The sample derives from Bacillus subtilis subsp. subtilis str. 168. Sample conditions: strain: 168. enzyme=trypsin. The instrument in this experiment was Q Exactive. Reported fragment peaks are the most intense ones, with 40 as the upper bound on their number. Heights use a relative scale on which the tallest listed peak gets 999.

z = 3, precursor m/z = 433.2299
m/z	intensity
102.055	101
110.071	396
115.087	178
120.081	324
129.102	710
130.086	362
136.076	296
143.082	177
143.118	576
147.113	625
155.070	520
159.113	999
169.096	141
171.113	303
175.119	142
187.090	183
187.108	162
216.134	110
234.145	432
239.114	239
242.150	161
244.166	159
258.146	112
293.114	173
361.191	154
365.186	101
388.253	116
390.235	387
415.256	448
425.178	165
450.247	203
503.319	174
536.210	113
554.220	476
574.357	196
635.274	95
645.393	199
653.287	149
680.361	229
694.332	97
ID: HTGEEVAALGVSK (confidence 99%)
Modified residues: none
Share of listed intensity explained: 48%
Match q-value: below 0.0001
Organism: Bacillus subtilis
Measured neutral mass: 1296.668 Da
Order taken from the database: H1-T2, G3-E4, G10-V11
Assigned peaks: 129.10 is y1-H2O, 147.11 is y1, 554.22 is b5, 234.15 is y2, 110.07 is immonium H, 390.24 is y4, 130.09 is y1-NH3, 239.11 is b2, 645.39 is y7, 574.36 is y6, 503.32 is y5, 425.18 is b4, 187.11 is y4-NH3(2+), 242.15 is internal VAA, 653.29 is b6, 536.21 is b5-H2O, 216.13 is y2-H2O, 102.06 is immonium E, 635.27 is b6-H2O